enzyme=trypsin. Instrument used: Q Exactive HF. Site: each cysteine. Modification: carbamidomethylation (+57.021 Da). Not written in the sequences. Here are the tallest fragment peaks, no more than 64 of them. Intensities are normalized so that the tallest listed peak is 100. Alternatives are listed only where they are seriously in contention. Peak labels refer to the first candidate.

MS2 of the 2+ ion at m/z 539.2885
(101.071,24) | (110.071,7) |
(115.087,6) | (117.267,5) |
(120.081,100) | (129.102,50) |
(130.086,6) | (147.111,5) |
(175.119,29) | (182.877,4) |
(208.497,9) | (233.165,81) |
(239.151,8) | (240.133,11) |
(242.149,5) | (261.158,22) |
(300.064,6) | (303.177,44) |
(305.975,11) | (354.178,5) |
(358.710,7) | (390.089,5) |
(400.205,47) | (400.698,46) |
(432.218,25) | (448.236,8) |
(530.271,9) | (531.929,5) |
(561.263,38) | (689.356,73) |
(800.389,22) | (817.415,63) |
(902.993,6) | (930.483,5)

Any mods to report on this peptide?
No modifications to list.

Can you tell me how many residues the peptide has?
The peptide is 8 residues long.

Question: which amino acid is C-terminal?
Arginine, i.e. R.

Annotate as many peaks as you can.
175.119 y1, 303.177 y2, 432.218 y3, 561.263 y4, 689.356 y5, 817.415 y6, 930.483 y7, 261.158 b2, 800.389 y6-17, 400.205 y6-18^2+, 400.698 y6-17^2+, 233.165 a2, 242.149 int. LQ, 101.071 imm Q, 120.081 imm F

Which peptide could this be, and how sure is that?
FLQKEEQR
Reliability: 99%
Runners-up: -

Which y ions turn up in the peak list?
y1, y2, y3, y4, y5, y6 and y7.

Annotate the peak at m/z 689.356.
What appears at m/z 689.356 is y5, namely the last 5 residues (KEEQR), charge 1+.

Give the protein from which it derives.
STE20-like serine/threonine-protein kinase (SLK, Q9H2G2), residues 836 to 843.